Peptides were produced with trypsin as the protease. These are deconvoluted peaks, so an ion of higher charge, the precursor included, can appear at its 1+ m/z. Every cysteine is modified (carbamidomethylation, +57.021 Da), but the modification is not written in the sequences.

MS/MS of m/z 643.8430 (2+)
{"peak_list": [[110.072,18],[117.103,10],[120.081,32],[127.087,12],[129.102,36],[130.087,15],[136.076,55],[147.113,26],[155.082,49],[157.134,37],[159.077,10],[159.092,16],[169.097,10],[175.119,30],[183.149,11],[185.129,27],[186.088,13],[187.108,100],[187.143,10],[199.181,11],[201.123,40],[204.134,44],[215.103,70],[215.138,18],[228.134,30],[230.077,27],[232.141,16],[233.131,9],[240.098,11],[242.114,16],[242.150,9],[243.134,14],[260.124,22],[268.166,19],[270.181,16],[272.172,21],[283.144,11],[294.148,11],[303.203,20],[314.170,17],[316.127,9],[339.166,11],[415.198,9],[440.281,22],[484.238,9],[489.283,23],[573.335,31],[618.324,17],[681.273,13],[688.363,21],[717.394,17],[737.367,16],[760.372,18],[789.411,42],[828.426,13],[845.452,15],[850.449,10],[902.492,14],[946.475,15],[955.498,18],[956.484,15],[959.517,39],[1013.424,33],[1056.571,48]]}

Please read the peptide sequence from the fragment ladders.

The precursor has m/z 643.8430 and charge 2+, which gives a neutral mass of 1285.671 Da.

y ladder, starting at 19.018 for water plus a proton, read from the C-terminus:
y1 147.113: +128.095 = K
y2 204.134: +57.021 = G
y3 303.203: +99.069 = V
y4 489.283: +186.080 = W
y5 618.324: +129.041 = E
y6 717.394: +99.070 = V
y7 845.452: +128.058 = Q
From the last y ion to the intact peptide (MH+): 441.23 = a stretch of undetermined residues

b series, read from the N-terminus, starting from a proton (1.007):
b2 215.103: +214.096 = a gap, perhaps D + V
b3 314.170: +99.067 = V

Between the cleavages of b 314.170 and y 845.452, by the precursor mass: 128.06 = Q

That gives (214.096 Da)VQQVEWVGK; these steps do not settle the rest.

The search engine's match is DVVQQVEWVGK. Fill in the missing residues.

214.096 Da is DV, whose residues add up to 214.095.
Calculated mass 1285.667 Da; observed 1285.671 Da.

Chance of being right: 99%
Ion assignments: y1-H2O+ 129.102, y1-NH3+ 130.087, y1+ 147.113, W immonium 159.092, a2+ 187.108, y2+ 204.134, b2+ 215.103, y3+ 303.203, b3+ 314.170, int. VEW 415.198, y4+ 489.283, y5+ 618.324, y6+ 717.394, y7-NH3+ 828.426, y7+ 845.452, y8-H2O+ 955.498, y8-NH3+ 956.484